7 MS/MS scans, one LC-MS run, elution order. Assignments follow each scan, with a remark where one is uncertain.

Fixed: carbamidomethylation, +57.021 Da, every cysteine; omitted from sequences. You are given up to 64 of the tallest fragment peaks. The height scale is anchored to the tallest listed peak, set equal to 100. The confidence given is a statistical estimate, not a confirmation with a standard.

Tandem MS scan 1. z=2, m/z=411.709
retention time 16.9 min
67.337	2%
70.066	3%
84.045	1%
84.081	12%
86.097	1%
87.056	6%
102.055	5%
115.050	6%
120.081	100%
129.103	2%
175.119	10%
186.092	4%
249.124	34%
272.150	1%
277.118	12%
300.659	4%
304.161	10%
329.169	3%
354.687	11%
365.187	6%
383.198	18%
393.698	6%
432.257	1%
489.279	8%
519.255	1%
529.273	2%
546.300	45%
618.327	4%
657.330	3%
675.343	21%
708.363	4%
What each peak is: y(1) +R at 175.119 | y(5) at 618.327 | y(6) +G at 675.343 | b(3) +FGV at 304.161 | b(5) +QS at 519.255 | y(5)-H2O²⁺ at 300.659 | y(6)-H2O at 657.330 | y(6)-H2O²⁺ at 329.169 | imm E-H2O at 84.045 | imm E at 102.055 | imm F at 120.081
ID: FGVQSER
Estimated probability: 0.75
Next best: FGVQTDR, probability 0.15; FENGISR, probability 0.10
The evidence is split between these peptides.
Neutral mass: 821.403 Da

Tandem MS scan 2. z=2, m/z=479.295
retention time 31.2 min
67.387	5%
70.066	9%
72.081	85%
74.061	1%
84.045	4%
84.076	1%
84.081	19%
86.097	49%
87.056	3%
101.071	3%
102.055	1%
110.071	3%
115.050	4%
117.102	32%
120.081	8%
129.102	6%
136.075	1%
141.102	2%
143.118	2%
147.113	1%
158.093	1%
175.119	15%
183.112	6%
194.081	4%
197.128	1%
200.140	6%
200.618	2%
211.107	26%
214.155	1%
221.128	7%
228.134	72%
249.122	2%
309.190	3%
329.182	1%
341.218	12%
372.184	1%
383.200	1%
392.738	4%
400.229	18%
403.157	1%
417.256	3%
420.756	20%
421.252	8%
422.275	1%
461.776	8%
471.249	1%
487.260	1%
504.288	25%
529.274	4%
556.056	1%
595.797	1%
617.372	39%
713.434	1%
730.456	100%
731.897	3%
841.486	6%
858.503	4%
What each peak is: y(1) +R at 175.119 | y(2) +K[GG] at 417.256 | y(3) +S at 504.288 | y(4) +L at 617.372 | y(4)²⁺ at 309.190 | y(5) +L at 730.456 | b(2) +VQ at 228.134 | b(3) +L at 341.218 | y(1)-NH3 at 158.093 | y(2)-NH3 at 400.229 | y(3)-NH3 at 487.260 | y(5)-NH3 at 713.434 | y(6)-NH3 at 841.486 | y(6)-H2O²⁺ at 420.756 | y(6)-NH3²⁺ at 421.252 | b(2)-NH3 at 211.107 | a(2) at 200.140 | imm V at 72.081 | imm Q-NH3 at 84.045 | imm L/I at 86.097 | imm Q at 101.071
ID: VQLLSK[GG]R
Estimated probability: 0.95
Mods: a diglycine remnant of ubiquitin on K6 | Chemical formula: C41H76N14O12 | Calculated monoisotopic mass: 956.5767 Da | Explained intensity: 76% | Neutral mass: 956.575 Da

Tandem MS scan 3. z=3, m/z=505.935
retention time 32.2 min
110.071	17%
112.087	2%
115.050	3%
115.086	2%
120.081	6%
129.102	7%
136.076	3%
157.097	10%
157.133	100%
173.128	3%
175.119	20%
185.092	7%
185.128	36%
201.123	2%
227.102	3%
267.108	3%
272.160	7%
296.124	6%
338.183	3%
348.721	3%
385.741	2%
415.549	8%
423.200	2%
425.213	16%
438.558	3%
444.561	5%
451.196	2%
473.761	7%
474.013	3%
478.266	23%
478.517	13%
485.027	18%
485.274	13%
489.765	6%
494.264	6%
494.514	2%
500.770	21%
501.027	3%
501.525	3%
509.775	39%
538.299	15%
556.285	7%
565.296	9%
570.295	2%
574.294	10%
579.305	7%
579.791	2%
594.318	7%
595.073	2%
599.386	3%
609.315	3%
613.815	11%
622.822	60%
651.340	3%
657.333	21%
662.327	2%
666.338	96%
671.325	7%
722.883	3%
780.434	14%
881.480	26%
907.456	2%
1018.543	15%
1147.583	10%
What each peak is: -
ID: unknown
Neutral mass: 1514.783 Da

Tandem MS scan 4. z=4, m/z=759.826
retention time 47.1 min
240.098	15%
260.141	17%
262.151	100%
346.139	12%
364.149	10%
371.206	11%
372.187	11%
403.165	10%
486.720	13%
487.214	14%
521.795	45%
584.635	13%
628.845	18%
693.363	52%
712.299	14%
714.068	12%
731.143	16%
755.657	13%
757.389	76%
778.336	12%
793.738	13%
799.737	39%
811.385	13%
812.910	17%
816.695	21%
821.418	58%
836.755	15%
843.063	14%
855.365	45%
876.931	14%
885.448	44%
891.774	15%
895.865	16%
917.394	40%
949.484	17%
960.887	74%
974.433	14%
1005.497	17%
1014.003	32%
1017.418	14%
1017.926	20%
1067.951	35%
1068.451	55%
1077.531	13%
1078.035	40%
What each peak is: y(2) +SR at 262.151 | y(6) at 778.336 | y(8)²⁺ +HG at 486.720 | y(15)²⁺ at 960.887 | y(16)²⁺ +L at 1017.418 | y(17)²⁺ +T at 1067.951 | y(17)³⁺ at 712.299 | y(19)³⁺ +AK[GG] at 816.695 | y(16)²⁺ iso1 at 1017.926 | y(17)²⁺ iso1 at 1068.451
ID: ADTWDAK[GG]TLMECCRPDHGYTHDSR
Estimated probability: 0.85
Mods: a diglycine remnant of ubiquitin on K7 | Chemical formula: C124H186N40O44S3 | Calculated monoisotopic mass: 3035.2709 Da | Explained intensity: 31% | Neutral mass: 3035.275 Da

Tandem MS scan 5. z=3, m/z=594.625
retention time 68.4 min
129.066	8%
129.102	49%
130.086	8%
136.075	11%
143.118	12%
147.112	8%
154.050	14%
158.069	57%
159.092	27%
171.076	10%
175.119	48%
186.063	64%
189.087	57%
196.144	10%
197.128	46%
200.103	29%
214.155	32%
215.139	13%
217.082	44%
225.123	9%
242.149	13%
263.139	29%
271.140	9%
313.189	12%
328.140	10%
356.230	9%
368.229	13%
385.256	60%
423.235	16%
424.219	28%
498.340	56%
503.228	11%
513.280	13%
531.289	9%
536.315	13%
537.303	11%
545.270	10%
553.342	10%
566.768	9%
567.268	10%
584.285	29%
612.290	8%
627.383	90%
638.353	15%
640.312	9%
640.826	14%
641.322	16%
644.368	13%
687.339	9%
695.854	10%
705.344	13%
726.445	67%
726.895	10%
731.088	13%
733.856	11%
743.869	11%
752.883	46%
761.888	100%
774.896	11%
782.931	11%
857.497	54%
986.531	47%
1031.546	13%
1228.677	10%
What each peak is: -
ID: unidentified
Neutral mass: 1780.853 Da

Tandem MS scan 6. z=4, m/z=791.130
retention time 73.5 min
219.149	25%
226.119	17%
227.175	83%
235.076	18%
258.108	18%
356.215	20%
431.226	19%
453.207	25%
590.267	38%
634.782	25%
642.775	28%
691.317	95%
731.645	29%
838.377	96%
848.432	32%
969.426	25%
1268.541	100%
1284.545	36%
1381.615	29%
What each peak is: -
ID: none found
Neutral mass: 3160.491 Da

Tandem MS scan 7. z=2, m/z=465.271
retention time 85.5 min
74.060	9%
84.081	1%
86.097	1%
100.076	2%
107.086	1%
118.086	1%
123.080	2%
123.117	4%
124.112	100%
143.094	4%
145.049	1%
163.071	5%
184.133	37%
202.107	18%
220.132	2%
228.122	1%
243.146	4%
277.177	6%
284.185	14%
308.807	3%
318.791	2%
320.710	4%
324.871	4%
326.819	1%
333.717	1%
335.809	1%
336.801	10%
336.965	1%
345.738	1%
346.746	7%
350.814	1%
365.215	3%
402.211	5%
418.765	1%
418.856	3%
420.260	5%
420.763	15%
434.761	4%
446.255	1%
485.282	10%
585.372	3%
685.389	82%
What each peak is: -
ID: no peptide assigned
Neutral mass: 928.527 Da

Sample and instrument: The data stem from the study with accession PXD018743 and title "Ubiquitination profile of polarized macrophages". Biological source: Mus musculus. The study profiles protein ubiquitination in mouse macrophages polarized by different stimuli. Macrophages treated with PBS (control), LPS (pro-inflammatory) or IL-4 (alternative stimulation) were subjected to ubiquitin-remnant (K-ε-GG) peptide enrichment and label-free LC-MS/MS, one run per condition. Sample details: material: macrophages; treatment: vehicle (PBS); extract: K-ε-GG ubiquitin remnant peptide enrichment. Protein cleavage by trypsin. Which instrument and fragmentation? Q Exactive and HCD.